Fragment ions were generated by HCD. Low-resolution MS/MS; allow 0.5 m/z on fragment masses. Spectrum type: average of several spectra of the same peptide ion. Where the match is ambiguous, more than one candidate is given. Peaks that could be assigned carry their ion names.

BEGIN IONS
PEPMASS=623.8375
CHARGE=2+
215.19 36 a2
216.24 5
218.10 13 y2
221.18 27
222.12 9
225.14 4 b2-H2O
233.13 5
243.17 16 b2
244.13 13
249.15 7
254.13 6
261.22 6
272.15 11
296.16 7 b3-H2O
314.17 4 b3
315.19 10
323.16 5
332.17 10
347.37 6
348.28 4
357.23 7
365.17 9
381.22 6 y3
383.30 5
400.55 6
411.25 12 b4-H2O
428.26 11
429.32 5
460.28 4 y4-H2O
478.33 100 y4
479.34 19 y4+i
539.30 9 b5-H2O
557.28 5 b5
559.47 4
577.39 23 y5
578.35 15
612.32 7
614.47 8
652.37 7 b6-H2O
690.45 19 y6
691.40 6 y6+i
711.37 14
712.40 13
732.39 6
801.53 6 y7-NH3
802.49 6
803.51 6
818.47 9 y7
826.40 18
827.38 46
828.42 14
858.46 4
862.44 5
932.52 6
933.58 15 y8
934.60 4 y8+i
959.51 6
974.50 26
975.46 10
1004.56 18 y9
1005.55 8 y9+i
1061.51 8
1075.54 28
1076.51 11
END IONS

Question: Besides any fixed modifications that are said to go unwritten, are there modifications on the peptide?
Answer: No reportable modification.

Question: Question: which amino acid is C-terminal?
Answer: Lysine, written K.

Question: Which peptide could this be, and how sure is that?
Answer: {"ELADQLVPYAK": 0.99}

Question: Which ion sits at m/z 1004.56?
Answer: The identity of the m/z 1004.56 peak is y9: the last 9 residues (ADQLVPYAK), charge 1+.